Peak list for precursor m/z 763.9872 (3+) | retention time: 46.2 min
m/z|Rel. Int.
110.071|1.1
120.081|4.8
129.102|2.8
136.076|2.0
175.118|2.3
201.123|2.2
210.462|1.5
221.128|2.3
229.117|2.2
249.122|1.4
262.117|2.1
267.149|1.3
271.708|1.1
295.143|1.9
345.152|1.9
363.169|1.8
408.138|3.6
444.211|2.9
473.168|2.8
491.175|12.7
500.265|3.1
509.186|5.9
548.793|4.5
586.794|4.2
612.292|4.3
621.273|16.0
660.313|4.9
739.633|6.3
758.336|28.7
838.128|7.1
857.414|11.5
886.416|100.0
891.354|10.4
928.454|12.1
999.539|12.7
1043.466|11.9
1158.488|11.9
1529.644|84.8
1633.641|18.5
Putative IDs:
1) GGFTFFSSDDADDAVHC[+57.0215]QGTR, probability 99%
Theoretical neutral mass: 2288.9393 Da; Error: +0.2 ppm; Share of listed intensity explained: 30%; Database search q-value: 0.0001; From protein: Uncharacterized protein (CHLRE_07g321400v5, A0A2K3DJ22); Organism: Chlamydomonas reinhardtii; Measured neutral mass: 2288.940 Da; Stretches of unproven order: G1-F3, S7-A11, C17-T20
Peak identities:
m/z 110.071: imm(H)
m/z 120.081: imm(F)
m/z 175.118: y1
m/z 262.117: b3
m/z 345.152: b4-H2O
m/z 363.169: b4
m/z 621.273: y5
m/z 758.336: y6
m/z 857.414: y7
m/z 928.454: y8
m/z 1043.466: y9
m/z 1158.488: y10
m/z 1633.641: y15

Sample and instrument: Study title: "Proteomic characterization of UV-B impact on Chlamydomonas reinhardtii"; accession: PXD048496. The sample was prepared from Chlamydomonas reinhardtii. Sample details: material: cells, membrane-enriched pellet; treatment: UV-B; time: 16 h; medium: High Salt Medium. Protease used: trypsin. Which instrument? Q Exactive HF.